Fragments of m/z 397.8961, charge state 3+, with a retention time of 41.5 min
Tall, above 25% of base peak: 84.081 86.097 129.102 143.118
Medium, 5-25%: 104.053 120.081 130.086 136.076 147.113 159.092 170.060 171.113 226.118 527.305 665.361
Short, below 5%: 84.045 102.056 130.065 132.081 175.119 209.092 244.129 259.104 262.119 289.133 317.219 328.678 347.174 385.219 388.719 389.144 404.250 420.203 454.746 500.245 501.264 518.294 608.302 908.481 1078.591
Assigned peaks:
147.113,y1
317.219,y3
404.250,y4
518.294,y5
665.361,y6
908.481,y8
454.746,y8(2+)
1078.591,y10
171.113,b2
129.102,y1-18
130.086,y1-17
501.264,y5-17
388.719,y7-17(2+)
143.118,a2
244.129,DK internal
259.104,NSG internal
262.119,FN internal
84.081,K-17 immonium
86.097,L/I immonium
120.081,F immonium
Putative peptide: LGLDKFNSGLK (prob. 99%)
PTMs: none | Monoisotopic mass: 1190.6659 Da | Intensity explained: 78% | Bond coverage: 8 of 10 | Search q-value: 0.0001 | Source protein: serine-type D-Ala-D-Ala carboxypeptidase (BG04_1702, A0A0B6AP99) | Residues: 485-495 | Taxon: Priestia megaterium | Precursor neutral mass: 1190.666 Da | Residues the ladder does not order: D4-K5, G9-L10

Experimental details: The sample comes from Priestia megaterium NBRC 15308 = ATCC 14581. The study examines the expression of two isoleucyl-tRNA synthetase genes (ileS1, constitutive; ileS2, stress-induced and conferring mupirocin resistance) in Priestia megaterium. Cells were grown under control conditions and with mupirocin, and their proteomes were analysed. Sample details: strain: NBRC 15308 (ATCC 14581). The digesting enzyme was trypsin. The measurements were made on Q Exactive.